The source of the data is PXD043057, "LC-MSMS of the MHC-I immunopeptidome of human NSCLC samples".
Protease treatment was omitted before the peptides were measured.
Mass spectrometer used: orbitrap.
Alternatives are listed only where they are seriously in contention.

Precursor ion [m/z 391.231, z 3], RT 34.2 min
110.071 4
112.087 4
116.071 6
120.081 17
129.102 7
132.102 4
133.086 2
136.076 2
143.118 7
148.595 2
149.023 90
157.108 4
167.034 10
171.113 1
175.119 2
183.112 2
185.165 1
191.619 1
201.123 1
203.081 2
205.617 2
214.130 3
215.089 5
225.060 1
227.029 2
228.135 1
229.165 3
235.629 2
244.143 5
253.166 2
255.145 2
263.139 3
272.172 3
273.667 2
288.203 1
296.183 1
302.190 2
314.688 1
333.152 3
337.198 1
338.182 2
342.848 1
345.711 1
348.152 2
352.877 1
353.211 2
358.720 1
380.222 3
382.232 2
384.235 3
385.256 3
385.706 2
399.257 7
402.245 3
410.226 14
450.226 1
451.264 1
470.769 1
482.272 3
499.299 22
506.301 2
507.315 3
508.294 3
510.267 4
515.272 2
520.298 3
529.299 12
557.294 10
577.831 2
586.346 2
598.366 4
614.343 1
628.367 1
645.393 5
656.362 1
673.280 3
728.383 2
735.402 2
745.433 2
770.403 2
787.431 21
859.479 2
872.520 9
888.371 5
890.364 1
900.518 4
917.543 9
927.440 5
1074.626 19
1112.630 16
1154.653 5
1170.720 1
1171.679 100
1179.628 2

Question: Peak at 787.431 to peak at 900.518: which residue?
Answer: Peak-to-peak difference 113.087; matches leucine or isoleucine (L/I), residue mass 113.084.

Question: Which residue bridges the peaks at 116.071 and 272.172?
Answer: Observed difference: 156.101. Matching residue: arginine (R). Residue mass: 156.101.

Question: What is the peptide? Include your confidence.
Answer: RRNFVNIRP
Confidence: confident
Also possible: n/a

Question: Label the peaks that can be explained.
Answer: 112.087 imm R-NH3 | 116.071 y1 | 120.081 imm F | 148.595 b2-NH3(2+) | 157.108 b2(2+) | 205.617 b3-NH3(2+) | 214.130 b3(2+) | 255.145 y2-NH3 | 272.172 y2 | 296.183 b2-NH3 | 337.198 b5(2+) | 384.235 int. NIR | 385.256 y3 | 385.706 b6-NH3(2+) | 399.257 a3 | 410.226 b3-NH3 | 482.272 y4-NH3 | 499.299 y4 | 508.294 y8(2+) | 520.298 b8-NH3(2+) | 557.294 b4-NH3 | 586.346 p(2+) | 598.366 y5 | 656.362 b5-NH3 | 745.433 y6 | 770.403 b6-NH3 | 787.431 b6 | 859.479 y7 | 872.520 a7 | 900.518 b7 | 1171.679 p